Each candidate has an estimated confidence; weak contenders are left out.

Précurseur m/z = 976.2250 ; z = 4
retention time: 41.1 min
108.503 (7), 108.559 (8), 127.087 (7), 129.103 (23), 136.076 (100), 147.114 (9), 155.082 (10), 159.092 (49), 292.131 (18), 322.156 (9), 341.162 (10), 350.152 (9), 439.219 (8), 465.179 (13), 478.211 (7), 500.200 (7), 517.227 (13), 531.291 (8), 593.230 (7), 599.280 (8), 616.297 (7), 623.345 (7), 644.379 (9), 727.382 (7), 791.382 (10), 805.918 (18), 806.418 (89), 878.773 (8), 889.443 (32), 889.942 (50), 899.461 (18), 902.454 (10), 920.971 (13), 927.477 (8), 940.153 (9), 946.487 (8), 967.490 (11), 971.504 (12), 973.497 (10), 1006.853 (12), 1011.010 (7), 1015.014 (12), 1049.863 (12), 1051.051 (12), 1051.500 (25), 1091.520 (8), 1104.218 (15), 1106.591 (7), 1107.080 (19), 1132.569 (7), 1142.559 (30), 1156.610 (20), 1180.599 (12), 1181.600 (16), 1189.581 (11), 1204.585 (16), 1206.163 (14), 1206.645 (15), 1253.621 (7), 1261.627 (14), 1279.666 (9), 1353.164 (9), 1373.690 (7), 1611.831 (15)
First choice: GAYWDYETVIAKQNGWEIPVWTDKPESDIAYEK (90%)
Mods: none
Calculated mass: 3900.8523 Da
Precursor mass error: +4.8 ppm
Explained intensity: 37%
Cleavages seen: 9 of 32
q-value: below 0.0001
Protein: L-glutamate gamma-semialdehyde dehydrogenase (putA, Q725V6)
Protein positions: 310-342
Organism: Nitratidesulfovibrio vulgaris
Annotation:
108.503 (7) ?, 108.559 (8) ?, 127.087 (7) ?, 129.103 (23) y(1)-H2O, 136.076 (100) imm Y, 147.114 (9) y(1), 155.082 (10) ?, 159.092 (49) imm W, 292.131 (18) b(3), 322.156 (9) ?, 341.162 (10) ?, 350.152 (9) ?, 439.219 (8) y(3), 465.179 (13) int. YWD, 478.211 (7) b(4), 500.200 (7) ?, 517.227 (13) ?, 531.291 (8) ?, 593.230 (7) b(5), 599.280 (8) ?, 616.297 (7) ?, 623.345 (7) y(5), 644.379 (9) ?, 727.382 (7) int. PVWTDK, 791.382 (10) y(13)(2+), 805.918 (18) ?, 806.418 (89) ?, 878.773 (8) ?, 889.443 (32) y(15)(2+), 889.942 (50) y(15)(2+) M+1, 899.461 (18) ?, 902.454 (10) ?, 920.971 (13) ?, 927.477 (8) ?, 940.153 (9) ?, 946.487 (8) ?, 967.490 (11) ?, 971.504 (12) ?, 973.497 (10) ?, 1006.853 (12) ?, 1011.010 (7) ?, 1015.014 (12) ?, 1049.863 (12) ?, 1051.051 (12) ?, 1051.500 (25) y(9), 1091.520 (8) ?, 1104.218 (15) ?, 1106.591 (7) ?, 1107.080 (19) ?, 1132.569 (7) ?, 1142.559 (30) ?, 1156.610 (20) ?, 1180.599 (12) ?, 1181.600 (16) ?, 1189.581 (11) ?, 1204.585 (16) ?, 1206.163 (14) ?, 1206.645 (15) ?, 1253.621 (7) ?, 1261.627 (14) ?, 1279.666 (9) ?, 1353.164 (9) b(23)-H2O(2+), 1373.690 (7) ?, 1611.831 (15) ?

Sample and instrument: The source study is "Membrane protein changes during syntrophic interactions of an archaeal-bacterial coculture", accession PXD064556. The study covers Nitratidesulfovibrio vulgaris str. Hildenborough and Methanococcus maripaludis S2. Recorded for this sample: material: whole cells; medium: CCMA medium, anaerobic, 37 °C; time: stationary phase. The protein sample was treated with trypsin for digestion. The instrument in this experiment was Orbitrap Exploris 480; ions were fragmented by HCD.